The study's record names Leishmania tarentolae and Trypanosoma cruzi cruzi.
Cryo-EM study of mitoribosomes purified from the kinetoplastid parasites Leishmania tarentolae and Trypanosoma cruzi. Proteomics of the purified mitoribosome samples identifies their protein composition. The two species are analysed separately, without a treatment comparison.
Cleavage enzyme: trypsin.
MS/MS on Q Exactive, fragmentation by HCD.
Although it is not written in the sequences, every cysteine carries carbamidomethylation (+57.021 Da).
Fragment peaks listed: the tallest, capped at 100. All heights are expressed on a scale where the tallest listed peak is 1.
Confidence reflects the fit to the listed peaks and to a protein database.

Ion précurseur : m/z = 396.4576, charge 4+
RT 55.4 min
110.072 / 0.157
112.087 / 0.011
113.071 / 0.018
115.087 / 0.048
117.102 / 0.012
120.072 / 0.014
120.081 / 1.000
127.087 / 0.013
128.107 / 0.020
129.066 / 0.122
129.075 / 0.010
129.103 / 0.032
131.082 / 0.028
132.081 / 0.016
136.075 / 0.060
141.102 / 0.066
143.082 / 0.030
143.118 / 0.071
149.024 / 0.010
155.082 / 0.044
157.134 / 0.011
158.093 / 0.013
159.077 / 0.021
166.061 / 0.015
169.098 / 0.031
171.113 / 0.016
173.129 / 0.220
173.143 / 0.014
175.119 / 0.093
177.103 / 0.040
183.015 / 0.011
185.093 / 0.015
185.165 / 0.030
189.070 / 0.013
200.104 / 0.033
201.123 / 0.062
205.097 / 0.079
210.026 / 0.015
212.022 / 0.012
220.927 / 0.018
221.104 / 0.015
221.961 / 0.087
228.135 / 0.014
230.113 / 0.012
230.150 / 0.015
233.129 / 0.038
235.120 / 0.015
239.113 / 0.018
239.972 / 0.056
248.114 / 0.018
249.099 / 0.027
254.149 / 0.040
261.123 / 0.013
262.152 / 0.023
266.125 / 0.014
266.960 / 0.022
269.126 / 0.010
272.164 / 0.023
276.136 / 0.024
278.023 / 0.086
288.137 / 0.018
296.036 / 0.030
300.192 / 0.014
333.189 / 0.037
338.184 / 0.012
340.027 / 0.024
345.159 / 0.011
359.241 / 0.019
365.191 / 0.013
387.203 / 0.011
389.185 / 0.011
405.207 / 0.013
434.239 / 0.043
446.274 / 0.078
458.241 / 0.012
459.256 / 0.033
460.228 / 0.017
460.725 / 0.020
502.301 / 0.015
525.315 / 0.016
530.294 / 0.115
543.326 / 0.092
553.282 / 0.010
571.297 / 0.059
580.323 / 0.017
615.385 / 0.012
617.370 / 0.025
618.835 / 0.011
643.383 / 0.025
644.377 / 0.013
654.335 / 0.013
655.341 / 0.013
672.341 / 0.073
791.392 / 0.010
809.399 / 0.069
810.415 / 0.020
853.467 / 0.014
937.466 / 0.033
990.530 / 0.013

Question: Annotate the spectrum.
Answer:
  110.072 imm(H)
  112.087 imm(R-NH3)
  115.087 internal AA-CO
  120.081 imm(F)
  129.066 internal GA
  131.082 internal AS-CO
  143.082 internal AA
  158.093 y1-NH3
  159.077 internal AS
  173.129 internal SL-CO
  175.119 y1
  177.103 a2
  200.104 internal GAA
  201.123 internal SL
  205.097 b2
  221.104 internal HT-H2O
  228.135 internal VQ
  230.113 internal AAS
  239.113 internal HT
  262.152 y2
  266.125 internal QH
  276.136 b3
  300.192 internal SLV
  333.189 y3
  405.207 y7++
  434.239 y4
  460.228 y8-H2O++
  460.725 y8-NH3++
  553.282 y5-H2O
  571.297 y5
  618.835 y11++
  654.335 y12++
  672.341 y6
  791.392 y7-H2O
  809.399 y7
  937.466 y8

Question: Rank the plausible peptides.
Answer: FGAASLVQHTHTASR, probability 99%

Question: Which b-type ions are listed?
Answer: b2 and b3.

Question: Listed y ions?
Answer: y1, y2, y3, y4, y5, y6, y7, y8, y11 and y12.

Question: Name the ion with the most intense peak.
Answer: That peak, m/z 120.081, is imm(F): the immonium ion of phenylalanine.